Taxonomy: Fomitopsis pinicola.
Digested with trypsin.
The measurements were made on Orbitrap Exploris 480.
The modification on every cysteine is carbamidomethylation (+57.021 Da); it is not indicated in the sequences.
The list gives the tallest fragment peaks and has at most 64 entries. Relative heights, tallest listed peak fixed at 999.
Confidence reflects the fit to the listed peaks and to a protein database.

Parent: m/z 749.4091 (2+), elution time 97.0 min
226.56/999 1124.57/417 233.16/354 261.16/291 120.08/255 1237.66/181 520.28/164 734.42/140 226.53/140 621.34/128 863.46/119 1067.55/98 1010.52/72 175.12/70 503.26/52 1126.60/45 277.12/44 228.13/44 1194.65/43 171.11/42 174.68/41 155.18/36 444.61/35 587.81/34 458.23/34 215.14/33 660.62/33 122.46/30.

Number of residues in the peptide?
Residues: 13.

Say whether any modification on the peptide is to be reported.
None.

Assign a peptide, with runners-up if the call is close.
LFLGGFELTPTFR
Conf.: confident, 99%
Alternative assignments: nothing close

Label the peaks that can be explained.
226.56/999 [?] 1124.57/417 [y10] 233.16/354 [a2] 261.16/291 [b2] 120.08/255 [imm(F)] 1237.66/181 [y11] 520.28/164 [y4] 734.42/140 [y6] 226.53/140 [?] 621.34/128 [y5] 863.46/119 [y7] 1067.55/98 [y9] 1010.52/72 [y8] 175.12/70 [y1] 503.26/52 [y4-17] 1126.60/45 [?] 277.12/44 [int. FE] 228.13/44 [int. LGG] 1194.65/43 [?] 171.11/42 [int. LG] 174.68/41 [?] 155.18/36 [?] 444.61/35 [?] 587.81/34 [?] 458.23/34 [?] 215.14/33 [int. LT] 660.62/33 [?] 122.46/30 [?].

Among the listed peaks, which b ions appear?
b2.

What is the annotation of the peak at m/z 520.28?
m/z 520.28: y4, the last 4 residues (PTFR), charge 1+.